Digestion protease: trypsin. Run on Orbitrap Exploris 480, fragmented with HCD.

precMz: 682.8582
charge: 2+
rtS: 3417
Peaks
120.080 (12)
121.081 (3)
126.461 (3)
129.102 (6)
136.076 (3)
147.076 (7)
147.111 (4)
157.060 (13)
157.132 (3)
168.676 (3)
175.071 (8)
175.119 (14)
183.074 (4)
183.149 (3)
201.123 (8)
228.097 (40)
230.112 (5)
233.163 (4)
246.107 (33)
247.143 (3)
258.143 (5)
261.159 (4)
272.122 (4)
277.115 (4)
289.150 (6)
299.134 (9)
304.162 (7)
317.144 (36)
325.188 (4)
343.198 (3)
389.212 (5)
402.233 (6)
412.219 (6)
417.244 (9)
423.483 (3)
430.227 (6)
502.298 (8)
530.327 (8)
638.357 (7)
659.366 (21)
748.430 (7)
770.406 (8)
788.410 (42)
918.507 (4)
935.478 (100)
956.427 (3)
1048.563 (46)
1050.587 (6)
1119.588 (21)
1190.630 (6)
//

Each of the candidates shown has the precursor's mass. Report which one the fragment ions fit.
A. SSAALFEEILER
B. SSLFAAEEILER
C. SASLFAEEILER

Final answer: A, SSAALFEEILER. b and y ions matched to peaks: 14 for A, 9 for B and 9 for C.

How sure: 0.99
Ion assignments:
| m/z | ion |
|---|---|
| 120.080 | Imm-F |
| 147.076 | a2 |
| 157.060 | b2-H2O |
| 175.071 | b2 |
| 175.119 | y1 |
| 228.097 | b3-H2O |
| 230.112 | internal SAA |
| 233.163 | internal LF-CO |
| 246.107 | b3 |
| 261.159 | internal LF |
| 277.115 | internal FE |
| 289.150 | a4 |
| 299.134 | b4-H2O |
| 304.162 | y2 |
| 317.144 | b4 |
| 343.198 | internal SAAL |
| 402.233 | a5 |
| 412.219 | b5-H2O |
| 417.244 | y3 |
| 430.227 | b5 |
| 530.327 | y4 |
| 659.366 | y5 |
| 770.406 | y6-H2O |
| 788.410 | y6 |
| 935.478 | y7 |
| 1048.563 | y8 |
| 1119.588 | y9 |
| 1190.630 | y10 |